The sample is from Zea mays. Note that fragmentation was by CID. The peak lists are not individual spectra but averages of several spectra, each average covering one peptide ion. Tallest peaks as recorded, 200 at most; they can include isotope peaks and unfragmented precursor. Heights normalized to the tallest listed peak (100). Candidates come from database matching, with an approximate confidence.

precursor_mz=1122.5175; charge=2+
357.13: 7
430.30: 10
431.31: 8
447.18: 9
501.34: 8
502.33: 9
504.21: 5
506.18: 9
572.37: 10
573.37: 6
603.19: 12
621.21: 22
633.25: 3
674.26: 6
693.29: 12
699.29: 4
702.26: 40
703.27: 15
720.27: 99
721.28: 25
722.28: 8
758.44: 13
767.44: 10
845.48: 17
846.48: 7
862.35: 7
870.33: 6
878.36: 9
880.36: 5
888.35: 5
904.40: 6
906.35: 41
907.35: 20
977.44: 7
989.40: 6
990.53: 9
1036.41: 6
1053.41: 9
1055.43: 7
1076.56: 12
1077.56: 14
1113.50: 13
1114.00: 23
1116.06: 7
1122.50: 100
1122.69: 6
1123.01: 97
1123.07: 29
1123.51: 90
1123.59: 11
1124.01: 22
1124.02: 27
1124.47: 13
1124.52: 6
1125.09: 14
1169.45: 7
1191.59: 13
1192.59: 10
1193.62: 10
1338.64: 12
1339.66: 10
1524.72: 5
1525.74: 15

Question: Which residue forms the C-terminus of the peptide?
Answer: Residue: lysine (K).

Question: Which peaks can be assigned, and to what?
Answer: 430.30 (y4), 501.34 (y5), 572.37 (y6), 758.44 (y7), 845.48 (y8), 1076.56 (y11), 1191.59 (y12), 1338.64 (y13), 1524.72 (y14), 506.18 (b5), 621.21 (b6), 720.27 (b7), 906.35 (b8), 1053.41 (b9), 977.44 (y18-17^2), 357.13 (b4-18), 603.19 (b6-18), 702.26 (b7-18), 888.35 (b8-18), 878.36 (a8), 1113.50 (p-18^2), 1114.00 (p-17^2), 1122.50 (p^2), 447.18 (internal TMDV), 573.37 (y6 isotope), 703.27 (b7-18 isotope), 721.28 (b7 isotope), 722.28 (b7 2nd isotope), 846.48 (y8 isotope), 907.35 (b8 isotope), 1077.56 (y11 isotope), 1123.01 (p^2 isotope), 1123.51 (p^2 2nd isotope), 1124.01 (p^2 3rd isotope), 1124.02 (p^2 3rd isotope), 1192.59 (y12 isotope), 1339.66 (y13 isotope)

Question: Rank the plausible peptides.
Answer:
- GTDTMDVWFDSGSSWAAVLAK | firm